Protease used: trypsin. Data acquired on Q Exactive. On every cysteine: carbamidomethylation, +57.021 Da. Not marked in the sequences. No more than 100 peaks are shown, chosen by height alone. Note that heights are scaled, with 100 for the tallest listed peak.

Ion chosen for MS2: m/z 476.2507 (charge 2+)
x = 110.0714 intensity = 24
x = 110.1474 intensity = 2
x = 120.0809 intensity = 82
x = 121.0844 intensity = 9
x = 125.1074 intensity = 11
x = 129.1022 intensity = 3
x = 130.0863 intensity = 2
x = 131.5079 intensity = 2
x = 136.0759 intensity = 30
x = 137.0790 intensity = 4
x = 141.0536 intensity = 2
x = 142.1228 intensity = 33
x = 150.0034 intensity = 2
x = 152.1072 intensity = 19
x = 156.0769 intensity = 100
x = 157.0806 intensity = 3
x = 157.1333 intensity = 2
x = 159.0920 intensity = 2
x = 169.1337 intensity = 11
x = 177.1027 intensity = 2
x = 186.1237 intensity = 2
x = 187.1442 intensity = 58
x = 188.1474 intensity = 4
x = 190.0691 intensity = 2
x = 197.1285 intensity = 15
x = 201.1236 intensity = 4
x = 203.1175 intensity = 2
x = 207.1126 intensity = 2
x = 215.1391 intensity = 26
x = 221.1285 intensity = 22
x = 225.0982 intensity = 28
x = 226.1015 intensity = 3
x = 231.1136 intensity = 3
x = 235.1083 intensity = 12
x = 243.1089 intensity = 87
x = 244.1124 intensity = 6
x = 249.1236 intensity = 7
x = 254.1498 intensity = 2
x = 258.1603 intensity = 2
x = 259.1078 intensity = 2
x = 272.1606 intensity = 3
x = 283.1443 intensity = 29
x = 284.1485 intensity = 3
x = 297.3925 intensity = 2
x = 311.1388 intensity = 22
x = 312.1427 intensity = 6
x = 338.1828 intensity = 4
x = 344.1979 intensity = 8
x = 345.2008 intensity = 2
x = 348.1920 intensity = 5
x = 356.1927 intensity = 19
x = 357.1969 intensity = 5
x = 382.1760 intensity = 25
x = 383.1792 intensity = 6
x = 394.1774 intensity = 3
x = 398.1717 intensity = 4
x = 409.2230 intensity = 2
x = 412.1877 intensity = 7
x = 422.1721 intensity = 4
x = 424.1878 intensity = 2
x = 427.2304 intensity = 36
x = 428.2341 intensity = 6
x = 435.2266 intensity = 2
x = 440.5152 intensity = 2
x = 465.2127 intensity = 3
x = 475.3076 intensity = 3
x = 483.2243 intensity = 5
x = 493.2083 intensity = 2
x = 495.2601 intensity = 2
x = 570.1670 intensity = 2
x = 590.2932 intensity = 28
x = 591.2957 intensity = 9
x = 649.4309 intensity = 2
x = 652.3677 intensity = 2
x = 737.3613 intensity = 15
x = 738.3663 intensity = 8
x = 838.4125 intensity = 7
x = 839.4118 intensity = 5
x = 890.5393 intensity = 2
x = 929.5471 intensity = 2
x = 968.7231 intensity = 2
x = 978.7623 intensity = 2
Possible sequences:
- LTFYALSH (prob. 0.99)
PTMs: none
Molecular formula: C46H66N10O12
Monoisotopic mass: 950.4862 Da
Mass error: +0.7 ppm
Share of listed intensity explained: 85%
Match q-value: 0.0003
Observed mass: 950.487 Da
Peptide ends: one end was not made by the enzyme
Order not shown by the fragments: none
Peaks accounted for:
- 156.08: y1
- 243.11: y2
- 120.08: immonium F
- 187.14: a2
- 427.23: y4
- 136.08: immonium Y
- 283.14: FY-28 internal
- 225.10: y2-18
- 590.29: y5
- 215.14: b2
- 382.18: FYA internal
- 110.07: immonium H
- 221.13: TF-28 internal
- 311.14: FY internal
- 356.19: y3
- 197.13: b2-18
- 737.36: y6
- 235.11: YA internal
- 591.30: y5 M+1
- 121.08: immonium F M+1
- 344.20: b3-18
- 738.37: y6 M+1
- 412.19: TFY internal
- 838.41: y7
- 249.12: TF internal
- 244.11: y2 M+1
- 428.23: y4 M+1
- 383.18: FYA internal M+1
- 312.14: FY internal M+1
- 348.19: YAL internal
- 483.22: TFYA internal
- 357.20: y3 M+1
- 839.41: y7 M+1
- 338.18: y3-18
- 201.12: LS internal
- 137.08: immonium Y M+1
- 188.15: a2 M+1
- 157.08: y1 M+1
- 284.15: FY-28 internal M+1
- 272.16: ALS internal
- 394.18: TFY-18 internal
- 231.11: TF-18 internal
- 226.10: y2-18 M+1
- 495.26: FYAL internal
- 435.23: YALS internal
- 207.11: YA-28 internal
- 345.20: b3-18 M+1
- 409.22: y4-18
- 254.15: ALS-18 internal